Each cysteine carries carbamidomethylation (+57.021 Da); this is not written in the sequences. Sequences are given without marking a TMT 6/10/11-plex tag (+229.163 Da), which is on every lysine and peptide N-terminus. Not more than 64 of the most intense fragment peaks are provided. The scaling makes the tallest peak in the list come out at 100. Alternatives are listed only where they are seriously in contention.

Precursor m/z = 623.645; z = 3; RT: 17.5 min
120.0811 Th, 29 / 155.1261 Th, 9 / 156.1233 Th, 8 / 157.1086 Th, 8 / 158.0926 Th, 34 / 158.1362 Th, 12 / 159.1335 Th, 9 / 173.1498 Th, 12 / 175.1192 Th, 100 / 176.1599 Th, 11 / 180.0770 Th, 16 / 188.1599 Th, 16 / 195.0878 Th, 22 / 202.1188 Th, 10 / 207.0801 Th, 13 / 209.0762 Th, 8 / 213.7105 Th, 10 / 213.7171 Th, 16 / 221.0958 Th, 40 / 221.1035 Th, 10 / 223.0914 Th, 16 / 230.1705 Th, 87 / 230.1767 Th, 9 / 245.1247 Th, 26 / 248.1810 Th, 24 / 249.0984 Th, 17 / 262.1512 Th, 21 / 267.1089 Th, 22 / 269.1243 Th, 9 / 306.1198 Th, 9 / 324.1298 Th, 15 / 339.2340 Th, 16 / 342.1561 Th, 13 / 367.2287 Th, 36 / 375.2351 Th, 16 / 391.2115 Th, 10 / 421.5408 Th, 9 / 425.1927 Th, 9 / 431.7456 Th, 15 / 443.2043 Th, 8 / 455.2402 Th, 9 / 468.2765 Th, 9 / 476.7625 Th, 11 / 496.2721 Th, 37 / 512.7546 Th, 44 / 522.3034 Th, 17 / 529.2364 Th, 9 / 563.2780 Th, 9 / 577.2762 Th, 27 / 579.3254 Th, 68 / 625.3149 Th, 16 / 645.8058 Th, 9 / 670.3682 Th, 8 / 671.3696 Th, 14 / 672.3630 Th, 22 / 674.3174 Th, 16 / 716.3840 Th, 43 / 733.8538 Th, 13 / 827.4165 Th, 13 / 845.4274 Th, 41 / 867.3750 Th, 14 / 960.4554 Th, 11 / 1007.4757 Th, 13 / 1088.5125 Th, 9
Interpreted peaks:
ion	m/z
imm F	120.08
y1-18	157.11
y1-17	158.09
y1	175.12
internal HG	195.09
tag ion	230.17
y2-17	245.12
internal EH-18	249.10
y2	262.15
internal EH	267.11
internal EHG-18	306.12
internal EHG	324.13
a1	339.23
internal HGF	342.16
b1	367.23
y3	375.24
b4(2+)	391.21
b5(2+)	455.24
a2	468.28
b2	496.27
b6(2+)	512.75
y4	522.30
internal ERQD	529.24
b7(2+)	577.28
y5	579.33
b3	625.31
b8(2+)	645.81
b9(2+)	674.32
y6	716.38
y7-18	827.42
y7	845.43
y8	960.46
b6-17	1007.48
y9	1088.51
Best hit: HEERQDEHGFISR (99%)
Bonds covered: 12 of 12
Protein match: Alpha-crystallin B chain (Cryab, P23927)
Species: Mus musculus

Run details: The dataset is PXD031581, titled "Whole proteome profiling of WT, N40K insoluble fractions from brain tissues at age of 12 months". Organism of origin: Mus musculus. Sample details: run type: fraction series; material: hippocampus; time: 12 months of age; extract: RIPA-insoluble fraction (8 M urea, 2% SDS); tmt mix: wild type and N40K transgenic; fraction: 15. The digesting enzyme was trypsin. Data were collected with HCD fragmentation on Q Exactive HF.